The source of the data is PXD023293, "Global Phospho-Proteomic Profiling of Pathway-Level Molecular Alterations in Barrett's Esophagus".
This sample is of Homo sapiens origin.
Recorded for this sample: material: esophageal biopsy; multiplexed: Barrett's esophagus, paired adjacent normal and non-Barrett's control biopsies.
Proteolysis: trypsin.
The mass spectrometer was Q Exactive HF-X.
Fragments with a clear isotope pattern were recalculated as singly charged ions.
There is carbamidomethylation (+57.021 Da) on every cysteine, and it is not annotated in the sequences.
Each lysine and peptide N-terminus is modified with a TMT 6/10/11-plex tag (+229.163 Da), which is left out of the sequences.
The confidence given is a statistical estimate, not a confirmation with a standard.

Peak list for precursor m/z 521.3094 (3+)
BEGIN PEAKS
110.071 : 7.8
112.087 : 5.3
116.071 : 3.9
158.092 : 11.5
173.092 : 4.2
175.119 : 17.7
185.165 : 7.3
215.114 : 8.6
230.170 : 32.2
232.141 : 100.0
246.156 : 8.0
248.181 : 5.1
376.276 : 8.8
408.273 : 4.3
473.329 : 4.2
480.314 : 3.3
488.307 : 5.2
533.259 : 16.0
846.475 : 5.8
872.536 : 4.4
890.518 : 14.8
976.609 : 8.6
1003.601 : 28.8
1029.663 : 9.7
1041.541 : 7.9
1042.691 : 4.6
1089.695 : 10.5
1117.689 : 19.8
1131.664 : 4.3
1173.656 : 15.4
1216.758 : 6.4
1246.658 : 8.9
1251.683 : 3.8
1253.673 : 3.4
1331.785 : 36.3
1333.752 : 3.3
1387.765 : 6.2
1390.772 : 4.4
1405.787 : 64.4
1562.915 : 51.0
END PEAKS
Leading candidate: GMDKLIVDGR
Confidence: 99%
Chemical formula: C62[13C]8H122N16[15N]2O19S | Theoretical neutral mass: 1560.9063 Da | Mass error: +0.0 ppm | Matched intensity: 42% | Bonds covered: 5 of 9 | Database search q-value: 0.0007 | Protein's organism: Homo sapiens | Neutral mass: 1560.906 Da | Order not fixed by the main ion series: G1-D3, I6-D8
Marked peaks:
y2 232.14
tag ion 230.17
b5 1003.60
y1 175.12
b3 533.26
b4 890.52
y1-NH3 158.09
y7 1029.66
y2-NH3 215.11
imm R-NH3 112.09